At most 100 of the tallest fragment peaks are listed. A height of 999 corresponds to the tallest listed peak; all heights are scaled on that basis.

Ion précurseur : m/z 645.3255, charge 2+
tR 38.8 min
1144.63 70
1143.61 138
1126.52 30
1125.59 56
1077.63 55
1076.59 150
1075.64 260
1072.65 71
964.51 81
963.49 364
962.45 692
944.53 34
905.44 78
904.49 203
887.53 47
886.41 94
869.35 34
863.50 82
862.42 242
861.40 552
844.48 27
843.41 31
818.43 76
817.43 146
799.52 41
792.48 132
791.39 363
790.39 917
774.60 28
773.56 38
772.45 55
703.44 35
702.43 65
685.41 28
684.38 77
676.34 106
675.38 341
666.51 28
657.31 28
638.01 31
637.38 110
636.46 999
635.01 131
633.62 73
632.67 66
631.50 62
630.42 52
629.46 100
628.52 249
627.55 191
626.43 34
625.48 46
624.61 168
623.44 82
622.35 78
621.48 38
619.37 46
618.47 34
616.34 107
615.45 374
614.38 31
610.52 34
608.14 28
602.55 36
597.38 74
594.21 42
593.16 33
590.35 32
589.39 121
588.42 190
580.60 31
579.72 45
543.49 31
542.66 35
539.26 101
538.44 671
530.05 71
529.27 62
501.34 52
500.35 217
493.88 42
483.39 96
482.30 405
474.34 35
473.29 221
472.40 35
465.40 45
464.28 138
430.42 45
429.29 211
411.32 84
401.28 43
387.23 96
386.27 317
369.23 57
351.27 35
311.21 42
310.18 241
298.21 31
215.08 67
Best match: LTITADSDSPAAK (confidence 90%)
Modifications: none
Molecular formula: C54H92N14O22
Monoisotopic mass: 1288.6511 Da
Share of listed intensity explained: 72%
Bonds covered: 10 of 12
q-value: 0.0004
Order not shown by the fragments: L1-T2, P10-A11
Peak labels: y4 = 386.27 | y5 = 473.29 | y6 = 588.42 | y7 = 675.38 | y8 = 790.39 | y9 = 861.40 | y10 = 962.45 | y11 = 1075.64 | y11^2+ = 538.44 | b2 = 215.08 | b4 = 429.29 | b5 = 500.35 | b6 = 615.45 | b7 = 702.43 | b8 = 817.43 | b9 = 904.49 | b11 = 1072.65 | b12 = 1143.61 | y4-17 = 369.23 | y7-18 = 657.31 | y8-18 = 772.45 | y9-18 = 843.41 | y10-18 = 944.53 | b3-18 = 310.18 | b4-18 = 411.32 | b6-18 = 597.38 | b7-18 = 684.38 | b9-18 = 886.41 | b12-18 = 1125.59 | a4 = 401.28 | a5 = 472.40 | precursor-18^2+ = 636.46 | y4 13C = 387.23 | b4 13C = 430.42 | y5 13C = 474.34 | b5 13C = 501.34 | b6 13C = 616.34 | y7 13C = 676.34 | b7-18 13C = 685.41 | b7 13C = 703.44 | y8 13C = 791.39 | b8 13C = 818.43 | y9 13C = 862.42 | b9-18 13C = 887.53 | b9 13C = 905.44 | y10 13C = 963.49 | y11 13C = 1076.59 | b12-18 13C = 1126.52 | b12 13C = 1144.63

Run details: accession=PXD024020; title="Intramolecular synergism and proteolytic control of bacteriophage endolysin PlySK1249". Species in the dataset: Streptococcus agalactiae FSL S3-026 and Streptococcus dysgalactiae subsp. equisimilis SK1249. The proteins had been digested by trypsin. Fragment m/z values are accurate only to about 0.5.